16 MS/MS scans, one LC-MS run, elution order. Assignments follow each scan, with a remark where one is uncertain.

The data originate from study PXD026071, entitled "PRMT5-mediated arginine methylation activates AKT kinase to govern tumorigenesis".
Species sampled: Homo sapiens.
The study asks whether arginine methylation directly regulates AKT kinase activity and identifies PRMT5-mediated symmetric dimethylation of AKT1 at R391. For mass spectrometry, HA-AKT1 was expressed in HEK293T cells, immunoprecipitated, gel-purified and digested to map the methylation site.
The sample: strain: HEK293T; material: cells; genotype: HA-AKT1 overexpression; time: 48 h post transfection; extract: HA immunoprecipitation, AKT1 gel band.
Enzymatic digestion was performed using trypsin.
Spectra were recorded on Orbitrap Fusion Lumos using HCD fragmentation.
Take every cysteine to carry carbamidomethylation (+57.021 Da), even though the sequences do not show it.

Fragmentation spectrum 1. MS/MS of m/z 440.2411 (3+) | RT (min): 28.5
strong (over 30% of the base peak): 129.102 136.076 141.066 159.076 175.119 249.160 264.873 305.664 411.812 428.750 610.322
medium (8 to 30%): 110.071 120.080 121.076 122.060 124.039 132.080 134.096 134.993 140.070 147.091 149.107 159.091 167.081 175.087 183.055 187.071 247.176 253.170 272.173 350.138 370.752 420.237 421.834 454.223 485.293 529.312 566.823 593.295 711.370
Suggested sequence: GEYIKNWRPR - secure, 99%
Modifications: none; Protein: RAC-gamma serine/threonine-protein kinase (AKT3, Q9Y243); Order taken from the database: G1-E2, K5-R8
Marked peaks: immonium Y 136.076 | a(2) 159.076 | immonium W 159.091 | y(1) 175.119 | b(2) 187.071 | y(2) 272.173 | b(3) 350.138 | y(6)-NH3(2+) 420.237 | y(6)(2+) 428.750 | y(7)(2+) 485.293 | y(8)(2+) 566.823 | y(5)-NH3 711.370

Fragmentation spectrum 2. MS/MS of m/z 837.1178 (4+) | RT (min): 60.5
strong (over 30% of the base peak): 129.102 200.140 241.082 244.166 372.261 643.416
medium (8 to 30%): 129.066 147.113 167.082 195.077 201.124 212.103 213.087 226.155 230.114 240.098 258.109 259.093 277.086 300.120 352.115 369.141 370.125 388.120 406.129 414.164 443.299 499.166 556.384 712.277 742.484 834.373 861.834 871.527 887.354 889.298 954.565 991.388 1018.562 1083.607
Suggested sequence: QEEEEM[Oxidation]DFRSGSPSDNSGAEEM[Oxidation]EVSLAKPK - probable, 90%
Modifications: oxidation on M6 and oxidation on M22; Protein: RAC-alpha serine/threonine-protein kinase (AKT1, P31749); Order taken from the database: Q1-E2, E3-E21
Marked peaks: GA internal 129.066 | y(1)-H2O 129.102 | y(1) 147.113 | AK internal 200.140 | SL internal 201.124 | y(2)-H2O 226.155 | a(2) 230.114 | b(2)-H2O 240.098 | b(2)-NH3 241.082 | y(2) 244.166 | b(2) 258.109 | EE internal 259.093 | EM[Oxidation] internal 277.086 | PSD internal 300.120 | b(3)-H2O 369.141 | b(3)-NH3 370.125 | y(3) 372.261 | EEM[Oxidation]-H2O internal 388.120 | EEM[Oxidation] internal 406.129 | PSDN internal 414.164 | y(4) 443.299 | b(4)-NH3 499.166 | y(5) 556.384 | y(6) 643.416 | b(12)-H2O(2+) 712.277 | y(7) 742.484 | b(15)-H2O(2+) 861.834 | y(8) 871.527 | b(7)-H2O 889.298 | y(9)-CH4SO 954.565 | y(9) 1018.562 | y(10)-CH4SO 1083.607

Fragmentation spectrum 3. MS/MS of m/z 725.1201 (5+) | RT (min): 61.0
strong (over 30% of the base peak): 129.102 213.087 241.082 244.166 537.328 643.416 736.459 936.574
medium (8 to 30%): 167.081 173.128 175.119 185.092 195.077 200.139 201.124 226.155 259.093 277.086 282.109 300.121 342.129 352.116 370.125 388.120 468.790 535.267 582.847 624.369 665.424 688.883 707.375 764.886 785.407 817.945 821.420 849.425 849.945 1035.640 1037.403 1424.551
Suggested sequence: [Gln->pyro-Glu]-QEEEEM[Oxidation]DFRSGSPSDNSGAEEM[Oxidation]EVSLAKPKHR - probable, 90%
Modifications: cyclisation to pyroglutamate on the N-terminus, oxidation on M6 and oxidation on M22; Protein: RAC-alpha serine/threonine-protein kinase (AKT1, P31749); Order taken from the database: Q1-E2, E4-A19, E20-M22, S25-L26, P29-H31
Marked peaks: SP-H2O internal 167.081 | SL-CO internal 173.128 | y(1) 175.119 | SP internal 185.092 | AK internal 200.139 | SL internal 201.124 | a(2) 213.087 | KP internal 226.155 | b(2) 241.082 | EE internal 259.093 | EM[Oxidation] internal 277.086 | PSD-H2O internal 282.109 | PSD internal 300.121 | a(3) 342.129 | b(3)-H2O 352.116 | b(3) 370.125 | y(8)(2+) 468.790 | y(4) 537.328 | y(10)(2+) 582.847 | y(5) 665.424 | y(6) 736.459 | y(13)(2+) 785.407 | y(8) 936.574 | y(9) 1035.640

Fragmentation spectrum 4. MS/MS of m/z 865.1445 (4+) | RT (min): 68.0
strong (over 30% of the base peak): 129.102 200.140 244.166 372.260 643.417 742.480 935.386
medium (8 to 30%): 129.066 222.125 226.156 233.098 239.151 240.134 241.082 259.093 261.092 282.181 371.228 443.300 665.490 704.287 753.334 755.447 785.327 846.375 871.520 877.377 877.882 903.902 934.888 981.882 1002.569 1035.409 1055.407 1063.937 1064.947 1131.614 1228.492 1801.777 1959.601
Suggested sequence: KQEEEEM[Oxidation]DFRSGSPSDNSGAEEMEVSLAKPK - probable, 90%
Modifications: oxidation on M7; Protein: RAC-alpha serine/threonine-protein kinase (AKT1, P31749); Order taken from the database: K1-D8, F9-S13, P14-S15, N17-G19, A20-E21, S26-L27, P30-K31
Marked peaks: GA internal 129.066 | y(1)-H2O 129.102 | AK internal 200.140 | y(2)-H2O 226.156 | EM-CO internal 233.098 | b(2)-H2O 239.151 | b(2)-NH3 240.134 | EE-H2O internal 241.082 | y(2) 244.166 | EE internal 259.093 | EM internal 261.092 | VSLA internal 371.228 | y(3) 372.260 | y(4) 443.300 | y(6) 643.417 | b(11)-H2O(2+) 704.287 | y(7) 742.480 | b(13)(2+) 785.327 | y(8) 871.520 | b(15)(2+) 877.377 | b(15)(2+) isotope 877.882 | b(16)(2+) 934.888 | b(16)(2+) isotope 935.386 | y(9) 1002.569 | b(8) 1035.409 | b(19)-NH3(2+) 1055.407 | b(19)(2+) 1063.937 | y(10) 1131.614 | b(22)(2+) 1228.492

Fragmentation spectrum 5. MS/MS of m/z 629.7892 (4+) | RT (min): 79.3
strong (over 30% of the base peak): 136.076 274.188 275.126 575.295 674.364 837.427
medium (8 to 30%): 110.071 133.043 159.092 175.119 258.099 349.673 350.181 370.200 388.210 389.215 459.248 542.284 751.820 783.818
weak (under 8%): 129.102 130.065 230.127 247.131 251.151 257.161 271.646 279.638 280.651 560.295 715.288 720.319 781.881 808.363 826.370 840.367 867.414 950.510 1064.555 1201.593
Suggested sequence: HHLATCSM[Oxidation]M[Oxidation]VDHNIYVWDVR - secure, 99%
Modifications: oxidation on M8 and oxidation on M9; Protein: GATOR2 complex protein WDR24 (WDR24, Q96S15); Order taken from the database: C6-M8, M9-H12
Marked peaks: immonium H 110.071 | immonium C(cam) 133.043 | immonium Y 136.076 | immonium W 159.092 | y(1) 175.119 | b(4)(2+) 230.127 | a(2) 247.131 | HL internal 251.151 | y(2)-NH3 257.161 | b(5)-H2O(2+) 271.646 | y(2) 274.188 | b(2) 275.126 | y(4)-NH3(2+) 279.638 | b(5)(2+) 280.651 | b(3)-H2O 370.200 | b(3) 388.210 | y(3) 389.215 | b(4) 459.248 | b(5)-H2O 542.284 | b(5) 560.295 | y(4) 575.295 | y(5) 674.364 | y(12)(2+) 781.881 | b(13)(2+) 783.818 | y(6) 837.427 | b(14)(2+) 840.367 | y(7) 950.510 | y(8) 1064.555

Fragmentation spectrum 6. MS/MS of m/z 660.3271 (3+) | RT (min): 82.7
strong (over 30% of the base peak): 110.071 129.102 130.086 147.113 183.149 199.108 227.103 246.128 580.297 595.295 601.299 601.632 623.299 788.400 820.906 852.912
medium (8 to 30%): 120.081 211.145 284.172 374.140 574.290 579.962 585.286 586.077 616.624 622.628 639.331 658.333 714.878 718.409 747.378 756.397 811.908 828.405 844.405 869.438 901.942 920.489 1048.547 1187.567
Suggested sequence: LPEM[Oxidation]LKM[Oxidation]FEDRLCHK - probable, 90%
Modifications: oxidation on M4 and oxidation on M7; Protein: Glutathione S-transferase class-mu 26 kDa isozyme (P08515); Order taken from the database: E3-E9, D10-C13
Marked peaks: immonium H 110.071 | immonium F 120.081 | y(1)-H2O 129.102 | y(1)-NH3 130.086 | y(1) 147.113 | a(2) 183.149 | b(2) 211.145 | y(2) 284.172 | y(14)(3+) 622.628 | y(6) 828.405 | y(9)-CH4SO 1187.567

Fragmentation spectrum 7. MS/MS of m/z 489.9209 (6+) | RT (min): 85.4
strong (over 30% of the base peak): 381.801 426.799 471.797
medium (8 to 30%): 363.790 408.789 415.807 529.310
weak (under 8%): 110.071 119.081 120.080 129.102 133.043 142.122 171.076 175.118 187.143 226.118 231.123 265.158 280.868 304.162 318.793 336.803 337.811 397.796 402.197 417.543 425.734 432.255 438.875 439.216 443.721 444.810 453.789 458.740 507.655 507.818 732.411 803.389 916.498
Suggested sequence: LTQSM[Oxidation]AIIRYIADKHNM[Oxidation]LGGCPKER - probable, 90%
Modifications: oxidation on M5 and oxidation on M17; Protein: Glutathione S-transferase class-mu 26 kDa isozyme (P08515); Order taken from the database: L1-K14, H15-M17, G19-C21
Marked peaks: immonium H 110.071 | immonium C(cam) 133.043 | y(1) 175.118 | a(2) 187.143 | y(4)(2+) 265.158 | y(2) 304.162 | y(7)(2+) 402.197 | y(3) 432.255 | y(11)(3+) 438.875 | y(8)(2+) 458.740 | y(4) 529.310 | y(7) 803.389

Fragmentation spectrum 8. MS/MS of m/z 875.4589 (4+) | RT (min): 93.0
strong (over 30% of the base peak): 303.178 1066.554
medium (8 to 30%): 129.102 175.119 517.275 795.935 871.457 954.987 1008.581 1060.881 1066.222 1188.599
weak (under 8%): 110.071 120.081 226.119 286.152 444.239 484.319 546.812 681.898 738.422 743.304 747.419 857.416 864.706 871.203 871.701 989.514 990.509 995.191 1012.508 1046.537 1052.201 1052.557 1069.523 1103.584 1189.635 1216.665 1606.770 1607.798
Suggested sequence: TWRPRYFLLKNDGTFIGYKERPQDVDQR - probable, 90%
Modifications: none; Protein: RAC-alpha serine/threonine-protein kinase (AKT1, P31749); Order taken from the database: T1-R3, P4-K10, G13-R21, P22-D24, V25-D26
Marked peaks: immonium F 120.081 | y(1) 175.119 | PQ internal 226.119 | y(2)-NH3 286.152 | y(2) 303.178 | b(3) 444.239 | y(4) 517.275 | b(11)(2+) 738.422 | b(12)(2+) 795.935 | y(7) 857.416 | precursor-NH3(4+) 871.203 | precursor-NH3(4+) isotope 871.457 | precursor-NH3(4+) 2nd isotope 871.701 | y(16)(2+) 954.987 | b(7)-H2O 989.514 | b(7)-NH3 990.509 | y(17)(2+) 1012.508 | b(26)(3+) 1066.222 | b(26)(3+) isotope 1066.554 | y(18)(2+) 1069.523 | b(8)-NH3 1103.584 | b(9)-NH3 1216.665

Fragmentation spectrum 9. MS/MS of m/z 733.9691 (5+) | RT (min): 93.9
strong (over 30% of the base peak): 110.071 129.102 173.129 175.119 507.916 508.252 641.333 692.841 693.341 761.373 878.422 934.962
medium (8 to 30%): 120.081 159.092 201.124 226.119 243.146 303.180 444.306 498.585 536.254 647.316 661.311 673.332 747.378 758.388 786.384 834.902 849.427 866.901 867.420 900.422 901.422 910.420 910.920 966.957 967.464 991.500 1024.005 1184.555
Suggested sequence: TVNKVCFHPTEAHVLLSGSQDGFM[Oxidation]KCFDLRR - probable, 90%
Modifications: oxidation on M24; Protein: GATOR2 complex protein WDR24 (WDR24, Q96S15); Order taken from the database: T1-V2, N3-F7, H8-A12, V14-L15, G18-D21, G22-D28, L29-R30
Marked peaks: immonium H 110.071 | immonium F 120.081 | a(2) 173.129 | y(1) 175.119 | b(2) 201.124 | NK internal 243.146 | y(3) 444.306 | b(13)(3+) 507.916 | b(13)(3+) isotope 508.252 | y(10)-CH4SO(2+) 641.333 | y(10)(2+) 673.332 | b(12)(2+) 692.841 | b(12)(2+) isotope 693.341 | b(13)(2+) 761.373 | y(14)-CH4SO(2+) 834.902 | b(7) 849.427 | y(14)(2+) 866.901 | y(15)-CH4SO(2+) 878.422 | y(15)-H2O(2+) 901.422 | y(15)(2+) 910.420 | y(15)(2+) isotope 910.920 | y(16)-CH4SO(2+) 934.962 | y(16)(2+) 966.957 | y(16)(2+) isotope 967.464

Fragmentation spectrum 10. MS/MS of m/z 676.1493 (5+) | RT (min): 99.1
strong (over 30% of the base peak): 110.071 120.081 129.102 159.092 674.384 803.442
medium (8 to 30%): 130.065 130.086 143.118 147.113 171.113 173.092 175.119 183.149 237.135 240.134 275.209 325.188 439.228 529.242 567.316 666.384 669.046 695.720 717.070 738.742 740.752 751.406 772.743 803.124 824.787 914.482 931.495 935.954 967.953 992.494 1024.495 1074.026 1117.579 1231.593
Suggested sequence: LGGGSEDAKEIM[Oxidation]QHRFFAGIVWQHVYEKK - probable, 90%
Modifications: oxidation on M12; Protein: RAC-alpha serine/threonine-protein kinase (AKT1, P31749); Order taken from the database: L1-G2, G3-G19, I20-V21, Y26-E27
Marked peaks: immonium H 110.071 | immonium F 120.081 | y(1)-H2O 129.102 | y(1)-NH3 130.086 | a(2) 143.118 | y(1) 147.113 | immonium W 159.092 | b(2) 171.113 | HV internal 237.135 | y(2) 275.209 | HVYE internal 529.242 | y(4) 567.316 | y(5) 666.384 | y(6) 803.442 | y(7)-NH3 914.482 | y(7) 931.495 | b(19)(2+) 1024.495 | y(8) 1117.579

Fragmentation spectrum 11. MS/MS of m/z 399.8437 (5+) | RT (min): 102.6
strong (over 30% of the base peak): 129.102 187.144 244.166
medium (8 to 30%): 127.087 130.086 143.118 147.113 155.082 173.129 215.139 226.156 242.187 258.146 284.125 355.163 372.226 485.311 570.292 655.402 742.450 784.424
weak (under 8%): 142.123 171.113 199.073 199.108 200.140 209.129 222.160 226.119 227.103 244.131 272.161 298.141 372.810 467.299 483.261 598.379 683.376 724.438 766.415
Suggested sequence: TLGPEAKSLLSGLLKKDPK - probable, 90%
Modifications: none; Protein: RAC-alpha serine/threonine-protein kinase (AKT1, P31749); Order taken from the database: T1-L2, P4-S8, L9-D17
Marked peaks: GP-CO internal 127.087 | y(1)-H2O 129.102 | y(1)-NH3 130.086 | LG-CO internal 143.118 | y(1) 147.113 | GP internal 155.082 | LG internal 171.113 | a(2) 187.144 | PE-CO internal 199.108 | AK internal 200.140 | b(2) 215.139 | y(2)-H2O 226.156 | PE internal 227.103 | LK internal 242.187 | KD internal 244.131 | y(2) 244.166 | LSG internal 258.146 | b(3) 272.161 | GPE internal 284.125 | PEA internal 298.141 | GPEA internal 355.163 | KKD internal 372.226 | LKKD internal 485.311 | b(8)-H2O 766.415 | b(8) 784.424

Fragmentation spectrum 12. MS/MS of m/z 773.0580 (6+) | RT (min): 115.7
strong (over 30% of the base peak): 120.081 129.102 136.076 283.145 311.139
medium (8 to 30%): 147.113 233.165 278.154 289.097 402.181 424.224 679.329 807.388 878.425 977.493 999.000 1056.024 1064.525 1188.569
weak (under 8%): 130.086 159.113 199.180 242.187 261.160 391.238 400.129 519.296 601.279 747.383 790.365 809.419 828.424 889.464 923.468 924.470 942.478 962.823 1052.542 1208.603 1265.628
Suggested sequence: YFLLKNDGTFIGYKERPQDVDQREAPLNNFSVAQCQLMK - probable, 90%
Modifications: only the fixed ones; Protein: RAC-alpha serine/threonine-protein kinase (AKT1, P31749); Order taken from the database: Y1-F2, L4-T9, F10-F30
Marked peaks: immonium F 120.081 | y(1)-H2O 129.102 | y(1)-NH3 130.086 | immonium Y 136.076 | y(1) 147.113 | FL-CO internal 233.165 | LK internal 242.187 | FL internal 261.160 | y(2) 278.154 | a(2) 283.145 | QC internal 289.097 | b(2) 311.139 | y(3) 391.238 | CQL internal 402.181 | b(3) 424.224 | y(4) 519.296 | y(5) 679.329 | y(6)-NH3 790.365 | y(6) 807.388 | y(7) 878.425 | y(8) 977.493 | b(9) 1052.542 | y(9) 1064.525

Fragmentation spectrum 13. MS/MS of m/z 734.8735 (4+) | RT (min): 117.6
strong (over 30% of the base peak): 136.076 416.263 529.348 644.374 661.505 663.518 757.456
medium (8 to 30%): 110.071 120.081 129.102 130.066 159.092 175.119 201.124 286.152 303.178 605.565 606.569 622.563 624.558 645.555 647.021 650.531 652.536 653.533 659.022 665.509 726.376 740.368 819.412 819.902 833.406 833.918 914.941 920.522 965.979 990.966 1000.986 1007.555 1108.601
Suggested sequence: VRKDIDEQTQEHWYTSYIDLLQR - secure, 99%
Modifications: none; Protein: GATOR2 complex protein WDR24 (WDR24, Q96S15); Order taken from the database: V1-E7, Q8-H12
Marked peaks: immonium H 110.071 | b(2)-NH3(2+) 120.081 | immonium Y 136.076 | immonium W 159.092 | y(1) 175.119 | b(7)(3+) 286.152 | y(2) 303.178 | y(3) 416.263 | y(4) 529.348 | y(5) 644.374 | b(12)(2+) 740.368 | y(6) 757.456 | b(13)(2+) 833.406 | b(14)(2+) 914.941 | y(7) 920.522 | y(8) 1007.555 | y(9) 1108.601

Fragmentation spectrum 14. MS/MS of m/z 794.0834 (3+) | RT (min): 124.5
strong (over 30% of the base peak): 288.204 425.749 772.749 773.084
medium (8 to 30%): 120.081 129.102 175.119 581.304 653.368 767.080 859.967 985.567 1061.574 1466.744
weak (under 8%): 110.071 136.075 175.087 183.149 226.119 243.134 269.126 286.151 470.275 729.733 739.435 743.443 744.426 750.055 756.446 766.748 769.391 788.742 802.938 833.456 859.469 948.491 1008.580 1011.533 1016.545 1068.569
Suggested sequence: ERAEISM[Oxidation]LEGAVLDIRYGVSR - probable, 90%
Modifications: oxidation on M7; Protein: Glutathione S-transferase class-mu 26 kDa isozyme (P08515); Order taken from the database: E1-R2, A3-E9, G10-D14, I15-R16, Y17-S20
Marked peaks: immonium Y 136.075 | y(1) 175.119 | b(2)-NH3 269.126 | b(2) 286.151 | y(7)(2+) 425.749 | RAEI internal 470.275 | y(5) 581.304 | y(12)(2+) 653.368 | precursor-CH4SO(3+) 772.749 | precursor-CH4SO(3+) isotope 773.084 | y(7)-NH3 833.456 | y(8)-NH3 948.491 | y(9)-NH3 1061.574 | b(14)-CH4SO 1466.744

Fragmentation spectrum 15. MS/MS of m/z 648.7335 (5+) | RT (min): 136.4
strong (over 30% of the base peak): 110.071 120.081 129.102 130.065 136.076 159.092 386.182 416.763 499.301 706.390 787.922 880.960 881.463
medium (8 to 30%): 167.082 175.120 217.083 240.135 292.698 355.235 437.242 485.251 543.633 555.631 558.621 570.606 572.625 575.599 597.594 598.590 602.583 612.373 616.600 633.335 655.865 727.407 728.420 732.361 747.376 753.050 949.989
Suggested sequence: VRKDIDEQTQEHWYTSYIDLLQRFR - probable, 90%
Modifications: none; Protein: GATOR2 complex protein WDR24 (WDR24, Q96S15); Order taken from the database: V1-D4, I5-D6, E7-E11, S16-D19, L20-F24
Marked peaks: immonium H 110.071 | b(2)-NH3(2+) 120.081 | immonium Y 136.076 | immonium W 159.092 | y(1) 175.120 | LLQ internal 355.235 | y(6)(2+) 416.763 | b(4) 499.301 | y(14)(3+) 633.335 | y(10)(2+) 655.865 | y(11)(2+) 706.390 | b(6) 727.407 | y(12)(2+) 787.922 | y(13)(2+) 880.960 | y(13)(2+) isotope 881.463

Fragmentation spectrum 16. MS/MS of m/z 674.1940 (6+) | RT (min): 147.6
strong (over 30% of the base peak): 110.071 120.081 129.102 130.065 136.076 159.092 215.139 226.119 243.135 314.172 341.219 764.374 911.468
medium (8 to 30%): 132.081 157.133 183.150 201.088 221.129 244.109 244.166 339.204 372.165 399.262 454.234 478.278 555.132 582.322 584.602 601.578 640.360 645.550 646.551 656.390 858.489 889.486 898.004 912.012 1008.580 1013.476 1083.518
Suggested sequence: IEAIPQIDKYLKSSKYIAWPLQGWQATFGGGDHPPK - uncertain, 60%; else anything else - uncertain, 40%
Marked peaks: immonium H 110.071 | immonium F 120.081 | y(1)-H2O 129.102 | immonium Y 136.076 | immonium W 159.092 | EA internal 201.088 | a(2) 215.139 | PQ internal 226.119 | b(2) 243.135 | GW internal 244.109 | y(2) 244.166 | b(3) 314.172 | IPQ internal 339.204 | y(3) 341.219 | QGW internal 372.165 | PQID internal 454.234 | y(4) 478.278 | PQIDK internal 582.322 | y(8) 764.374 | b(9) 1008.580 | y(11) 1083.518